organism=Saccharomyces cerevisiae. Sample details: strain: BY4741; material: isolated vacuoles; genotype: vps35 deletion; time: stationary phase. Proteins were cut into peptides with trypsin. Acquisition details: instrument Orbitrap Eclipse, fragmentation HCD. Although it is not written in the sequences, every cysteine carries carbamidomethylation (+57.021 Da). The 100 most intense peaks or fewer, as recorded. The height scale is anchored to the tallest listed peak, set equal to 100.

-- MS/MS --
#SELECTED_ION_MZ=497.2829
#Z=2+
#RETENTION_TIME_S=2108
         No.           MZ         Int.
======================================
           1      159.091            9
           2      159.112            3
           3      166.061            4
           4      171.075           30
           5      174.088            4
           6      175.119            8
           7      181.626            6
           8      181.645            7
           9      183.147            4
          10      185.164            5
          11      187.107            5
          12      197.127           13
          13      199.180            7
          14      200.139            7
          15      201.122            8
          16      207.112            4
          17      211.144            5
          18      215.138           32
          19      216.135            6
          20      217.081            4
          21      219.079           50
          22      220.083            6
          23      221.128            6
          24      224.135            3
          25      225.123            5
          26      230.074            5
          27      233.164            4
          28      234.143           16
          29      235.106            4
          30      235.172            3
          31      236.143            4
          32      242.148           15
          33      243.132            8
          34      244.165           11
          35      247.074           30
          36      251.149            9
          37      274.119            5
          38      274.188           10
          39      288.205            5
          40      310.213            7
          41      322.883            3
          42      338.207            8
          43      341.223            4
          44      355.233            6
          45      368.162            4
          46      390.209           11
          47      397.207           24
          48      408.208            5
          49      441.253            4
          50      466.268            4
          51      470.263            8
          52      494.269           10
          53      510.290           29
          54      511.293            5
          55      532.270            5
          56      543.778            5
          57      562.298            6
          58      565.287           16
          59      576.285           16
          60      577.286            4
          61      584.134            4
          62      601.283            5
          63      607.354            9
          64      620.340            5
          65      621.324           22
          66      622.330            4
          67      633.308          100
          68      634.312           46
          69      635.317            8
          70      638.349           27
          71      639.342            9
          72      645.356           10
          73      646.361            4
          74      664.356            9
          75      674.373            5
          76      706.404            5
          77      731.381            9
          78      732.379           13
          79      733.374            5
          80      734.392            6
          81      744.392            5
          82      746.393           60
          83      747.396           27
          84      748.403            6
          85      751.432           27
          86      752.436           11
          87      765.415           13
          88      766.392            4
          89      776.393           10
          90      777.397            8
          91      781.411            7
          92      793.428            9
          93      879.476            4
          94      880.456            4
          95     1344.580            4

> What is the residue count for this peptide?
A total of 8 residues.

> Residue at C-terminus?
K, lysine.

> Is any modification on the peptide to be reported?
No, nothing to report.

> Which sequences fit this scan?
  ELLQLYSK, secure

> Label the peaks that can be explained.
ion	m/z
y2	234.143
y3	397.207
y4	510.290
y5	638.349
y6	751.432
b2	243.132
y2-H2O	216.135
y5-H2O	620.340
y5-NH3	621.324
b2-H2O	225.123
b3-H2O	338.207
b4-H2O	466.268
a2	215.138
internal LLQ	355.233
y4 iso1	511.293
y5-NH3 iso1	622.330
y6 iso1	752.436